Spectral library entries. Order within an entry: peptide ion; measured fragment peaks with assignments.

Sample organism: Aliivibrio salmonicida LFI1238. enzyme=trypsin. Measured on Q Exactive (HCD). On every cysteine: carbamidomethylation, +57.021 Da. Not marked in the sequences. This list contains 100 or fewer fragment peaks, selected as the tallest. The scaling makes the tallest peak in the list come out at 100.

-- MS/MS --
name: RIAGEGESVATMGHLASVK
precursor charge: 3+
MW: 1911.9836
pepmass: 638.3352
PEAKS
136.076 15
147.076 8
147.113 39 <y1>
157.097 6
159.113 15 <int SV-CO>
167.093 12 <int GH-CO>
173.092 7 <int AT>
175.071 7
175.119 28
186.124 8
187.071 15 <int GE>
187.108 12 <int SV>
195.088 9 <int GH>
197.103 5
199.071 5
200.139 5
221.128 11
225.171 5
226.118 6
228.171 6 <y2-H2O>
240.134 6
246.181 9 <y2>
249.123 5
251.150 8 <int HL>
256.092 11
270.192 6 <b2>
288.101 6
308.171 9 <int GHL>
326.129 7 <int MGH>
327.700 12 <y6++>
333.213 14 <y3>
341.230 10 <b3>
356.211 8 <y7++>
357.182 5 <b7++>
379.208 7 <int GHLA>
382.688 6
391.693 24 <b8-H2O++>
398.251 6 <b4>
400.698 15 <b8++>
404.250 22 <y4>
421.731 11 <y8++>
441.227 18 <b9-H2O++>
472.255 16 <y9++>
485.752 7 <b10++>
498.768 7 <y10-H2O++>
507.774 14 <y10++>
507.819 7
510.247 6
517.334 22 <y5>
527.296 32 <b5>
547.298 8
583.300 6
584.316 27 <b6>
587.351 8
588.348 9
606.853 7
611.295 17
630.346 8
632.333 11 <prec-H2O+++>
647.353 7
654.392 15 <y6>
663.322 10
670.383 7
678.342 5
682.329 7
684.840 9
685.358 10 <a7>
686.420 13
698.835 16 <b14++>
711.414 54 <y7>
713.357 57 <b7>
755.374 15 <b15++>
772.394 18 <a8>
779.385 7
782.379 69 <b8-H2O>
790.896 8 <b16++>
797.397 6
799.505 9
800.389 100 <b8>
805.906 9
825.405 14 <b17-H2O++>
842.455 34 <y8>
850.423 8
871.466 24 <a9>
886.536 19
899.458 37 <b9>
942.499 12 <a10>
943.502 56 <y9>
951.489 6
970.494 27 <b10>
996.529 10 <y10-H2O>
1014.540 45 <y10>
1053.531 12 <b11-H2O>
1064.577 6
1068.492 6
1071.543 11 <b11>
1113.607 6 <y11>
1197.541 12
1259.605 15 <b13>
1325.633 7
P(correct): 99%

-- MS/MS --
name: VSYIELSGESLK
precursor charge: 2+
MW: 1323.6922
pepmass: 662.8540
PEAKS
95.828 1
101.071 1
102.055 3 <immonium E>
110.071 3
119.049 2
120.081 1
129.102 6 <y1-H2O>
130.086 3 <y1-NH3>
136.076 100 <immonium Y>
141.102 2
145.061 1 <int SG>
147.113 7 <y1>
159.113 13 <a2>
169.097 3 <b2-H2O>
173.129 1 <int LS-CO>
175.119 1
178.086 1
183.149 2
187.071 1 <int GE>
187.108 12 <b2>
199.071 1 <int ES-H2O>
201.123 2 <int LS>
215.139 3 <int IE-CO>
217.082 2 <int ES>
223.107 13
232.141 2
234.145 1
243.134 6 <int IE>
249.159 22 <int YI-CO>
251.102 8
256.092 2 <int SGE-H2O>
260.197 3 <y2>
274.103 5 <int SGE>
277.154 7 <int YI>
305.149 2
312.154 2
332.160 23 <b3-H2O>
343.125 2
346.176 1 <int SYI-H2O>
347.228 9 <y3>
350.170 6 <b3>
356.217 1 <int IEL>
361.135 2 <int SGES>
361.182 2
364.186 2 <int SYI>
369.176 2
406.196 3 <int YIE>
435.260 3
444.281 2
456.209 1
474.266 2
475.218 2
476.271 2 <y4>
493.230 2 <int SYIE>
533.293 8 <y5>
585.251 1
620.324 14 <y6>
644.371 2
731.404 2
733.408 15 <y7>
844.440 5 <y8-H2O>
862.450 24 <y8>
975.535 9 <y9>
1138.598 3 <y10>
1225.630 2 <y11>
P(correct): 99%

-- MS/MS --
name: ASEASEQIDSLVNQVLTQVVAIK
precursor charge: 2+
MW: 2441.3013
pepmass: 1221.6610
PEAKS
175.119 9
183.113 8
197.128 14
199.071 25 <int SE-H2O>
200.139 8 <int QV-CO>
201.087 18 <int EA>
211.144 8
212.102 9 <int TQ-H2O>
217.082 38 <int SE>
228.134 13 <int QV>
230.113 13 <int TQ>
240.098 17 <int EQ-H2O>
242.150 9 <int QI>
243.109 14 <int NQ>
258.108 19 <int EQ>
260.197 32 <y2>
270.108 79 <b3-H2O>
270.181 14 <int VVA>
288.119 67 <b3>
298.140 13 <int IDS-H2O>
316.150 10 <int IDS>
325.187 11
327.129 14 <int SEQ-H2O>
327.202 8 <int LVN>
329.182 17 <int TQV>
331.234 100 <y3>
339.130 12
341.145 20 <b4-H2O>
342.177 29 <int VNQ>
345.140 39 <int SEQ>
353.182 9
357.140 20
357.176 13 <int QID>
359.155 34 <b4>
381.140 9
381.211 9
398.167 14
398.240 9 <int QVVA>
399.150 12
410.168 11
416.177 23 <int ASEQ>
424.255 8
428.177 25 <b5-H2O>
428.250 9 <int TQVV>
430.302 67 <y4>
442.267 11 <int QVLT>
446.188 17 <b5>
455.260 9 <int LVNQ>
458.225 9 <int SEQI>
468.173 28
486.183 19
499.286 9
511.251 8
527.208 10
529.262 10
529.371 47 <y5>
539.210 19
541.263 8
541.335 12
557.220 33 <b6-H2O>
560.268 9
573.251 9
575.230 21 <b6>
592.256 11
612.372 13
614.241 13
632.252 8
640.401 11 <y6-NH3>
657.428 28 <y6>
685.278 32 <b7-H2O>
703.288 46 <b7>
745.337 8
756.386 8
758.475 53 <y7>
783.436 17
798.363 21 <b8-H2O>
816.372 33 <b8>
865.487 9
869.466 9
871.560 57 <y8>
882.505 11
931.400 13 <b9>
953.537 11
970.628 36 <y9>
981.831 8
982.161 9
1000.418 9 <b10-H2O>
1018.431 9 <b10>
1052.609 8
1098.691 19 <y10>
1113.503 11 <b11-H2O>
1197.647 9
1212.731 88 <y11>
1311.801 72 <y12>
1424.886 18 <y13>
1511.915 28 <y14>
1626.941 64 <y15>
1740.023 26 <y16>
1851.060 8 <y17-NH3>
1868.092 12 <y17>
P(correct): 99%

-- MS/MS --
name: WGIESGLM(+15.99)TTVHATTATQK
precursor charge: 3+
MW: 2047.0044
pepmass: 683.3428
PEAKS
143.118 16 <int GI-CO>
144.081 4
147.113 18 <y1>
155.082 3 <int AT-H2O>
157.076 5
159.092 100 <immonium W>
160.076 4
170.060 32
171.092 4
171.113 11 <int GI>
173.092 4 <int AT>
173.129 4 <int TV-CO>
175.119 5
198.128 9
199.087 11
201.123 6 <int TV>
207.113 10
209.103 5 <int HA>
212.103 4 <int TQ-H2O>
215.139 13 <int IE-CO>
227.081 42
230.113 7 <int TQ>
235.108 13
237.135 4 <int VH>
239.095 3
240.134 8
243.134 10 <int IE>
244.108 92 <b2>
256.093 3 <int ESG-H2O>
257.161 10 <y2-H2O>
258.145 21 <y2-NH3>
263.102 6
274.103 5 <int ESG>
275.171 9 <y2>
300.155 4 <int GIE>
312.170 20
318.148 3 <int GLM(+15.99)>
340.166 12
341.184 7
357.193 12 <b3>
359.028 4
359.192 5 <y3-NH3>
369.177 8
376.219 15 <y3>
387.188 4 <int GIES>
405.180 5 <int SGLM(+15.99)>
429.090 5
429.226 8 <y8++>
441.213 19
447.256 9 <y4>
469.209 13
486.235 5 <b4>
516.212 4
529.287 3 <y10++>
548.307 8 <y5>
579.809 7 <y11++>
595.253 3
613.261 5
621.328 11 <y12-CH4SO++>
625.274 5
644.320 5 <y12-H2O++>
649.351 17 <y6>
653.327 13 <y12++>
677.669 5 <prec-NH3+++>
706.383 6 <y14-CH4SO++>
706.882 6 <y14-CH4SO++ isotope>
709.872 6 <y13++>
710.369 8 <y13++ isotope>
720.390 26 <y7>
729.367 3 <y14-H2O++>
738.379 15 <y14++>
738.881 16 <y14++ isotope>
749.897 11 <y15-CH4SO++>
773.393 6
781.896 23 <y15++>
782.397 26 <y15++ isotope>
805.416 6
805.914 7
814.418 10 <y16-CH4SO++>
828.408 4
829.404 6
835.409 5
837.411 9 <y16-H2O++>
837.912 11 <y16-H2O++ isotope>
839.437 5 <y8-H2O>
846.416 12 <y16++>
857.448 42 <y8>
870.960 4 <y17-CH4SO++>
899.472 5 <y18-CH4SO++>
902.956 5 <y17++>
905.965 3
922.465 4 <y18-H2O++>
931.471 11 <y18++>
956.516 15 <y9>
1057.562 13 <y10>
1113.578 3
1158.611 17 <y11>
1241.649 8 <y12-CH4SO>
1305.651 7 <y12>
1306.653 7 <y12 isotope>
P(correct): 99%

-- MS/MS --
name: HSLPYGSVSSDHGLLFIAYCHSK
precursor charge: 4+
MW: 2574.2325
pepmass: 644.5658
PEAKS
183.149 23 <int LP-CO>
185.128 6 <int IA>
185.165 26
195.088 10 <int HG>
197.103 6 <a2>
199.180 6
201.123 20
207.088 11 <b2-H2O>
207.113 12 <int AY-CO>
211.144 21 <int LP>
213.160 11
215.139 6
217.133 6
225.098 79 <b2>
233.128 14
233.165 11
234.145 15 <y2>
235.108 8 <int AY>
250.118 9
260.197 14
267.117 9
274.187 7
278.113 8
290.161 44
298.097 16 <int CH>
302.161 14
308.172 27 <int HGL>
315.166 12
320.171 16 <b3-H2O>
338.182 54 <b3>
345.224 11
347.653 10 <y5++>
349.151 7
353.193 13 <y3-H2O>
362.674 7 <b7-H2O++>
371.204 35 <y3>
383.171 12 <y6++>
385.129 8 <int CHS>
416.261 20
421.256 12 <int HGLL>
433.746 9
435.236 11 <b4>
439.712 8 <y7++>
461.161 7 <int YCH>
484.179 8
504.203 7
513.226 11 <y4-H2O>
527.228 10
528.309 35
531.234 36 <y4>
533.310 10
538.815 79
547.301 11
565.311 7
574.300 7
597.263 8
598.302 7 <b5>
609.318 8
619.229 7
624.358 10
625.327 11
653.793 11 <b13-H2O++>
655.319 11 <b6>
662.799 31 <b13++>
676.343 6
692.340 8
694.297 53 <y5>
705.345 20
710.339 25 <b14-H2O++>
719.341 54 <b14++>
722.401 8
724.341 19 <b7-H2O>
738.413 19
742.347 11 <b7>
747.321 9 <y6-H2O>
753.400 18
761.888 9
765.334 100 <y6>
766.877 19 <b15-H2O++>
775.883 54 <b15++>
809.455 16
835.420 9
835.923 11
840.411 8 <b16-H2O++>
849.417 21 <b16++>
866.483 27
867.915 15 <y15++>
878.418 25 <y7>
958.554 9
973.522 7
999.483 9
1025.489 18 <y8>
1076.622 27
1086.558 12
1087.562 13
1100.503 9
1138.578 7 <y9>
1213.583 17
1308.670 8 <y11>
1360.653 9
P(correct): 99%